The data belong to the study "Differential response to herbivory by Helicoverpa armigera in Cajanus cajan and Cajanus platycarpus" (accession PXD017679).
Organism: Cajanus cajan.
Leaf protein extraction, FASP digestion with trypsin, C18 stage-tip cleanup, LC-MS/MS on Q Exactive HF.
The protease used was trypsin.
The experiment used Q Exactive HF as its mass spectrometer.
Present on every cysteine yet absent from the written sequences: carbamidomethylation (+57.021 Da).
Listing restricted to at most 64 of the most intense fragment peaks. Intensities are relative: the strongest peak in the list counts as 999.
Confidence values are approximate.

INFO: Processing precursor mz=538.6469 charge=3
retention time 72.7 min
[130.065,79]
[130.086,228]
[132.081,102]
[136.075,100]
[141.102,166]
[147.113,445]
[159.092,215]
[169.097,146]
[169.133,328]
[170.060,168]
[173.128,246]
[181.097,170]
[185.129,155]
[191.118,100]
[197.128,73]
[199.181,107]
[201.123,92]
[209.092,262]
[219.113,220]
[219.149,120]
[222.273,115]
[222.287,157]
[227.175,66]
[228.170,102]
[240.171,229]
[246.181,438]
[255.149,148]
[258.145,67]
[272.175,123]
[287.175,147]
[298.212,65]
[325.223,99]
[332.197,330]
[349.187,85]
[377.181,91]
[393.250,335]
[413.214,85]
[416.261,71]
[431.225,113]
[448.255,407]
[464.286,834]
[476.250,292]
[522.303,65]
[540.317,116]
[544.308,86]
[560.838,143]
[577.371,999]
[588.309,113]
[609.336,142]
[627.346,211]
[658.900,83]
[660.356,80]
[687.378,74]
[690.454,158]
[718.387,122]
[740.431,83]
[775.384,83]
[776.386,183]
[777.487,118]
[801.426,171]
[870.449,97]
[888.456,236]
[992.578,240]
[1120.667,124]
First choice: EPAPVKGGTSIIAFVK
Confidence in the match: 0.99
PTMs: none
Precursor mass error: +0.0 ppm
Explained intensity: 60%
Bond coverage: 10 of 15
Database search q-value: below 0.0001
Measured neutral mass: 1612.919 Da
Order not fixed by the main ion series: E1-A3, P4-V5, G7-T9
Matched peaks:
ion	m/z
y1-NH3	130.086
internal PA-CO	141.102
y1	147.113
internal PA	169.097
internal SI-CO	173.128
internal IA	185.129
internal AF-CO	191.118
y3++	197.128
internal II-CO	199.181
internal SI	201.123
b2-H2O	209.092
internal AF	219.113
internal II	227.175
y2-H2O	228.170
y2	246.181
internal IIA	298.212
internal PVK	325.223
internal IAF	332.197
b4-H2O	377.181
y3	393.250
y4	464.286
b5-H2O	476.250
internal PVKGGT	540.317
y11++	560.838
y5	577.371
y13++	658.900
y6	690.454
b8-H2O	718.387
y7	777.487
y10	992.578
y11	1120.667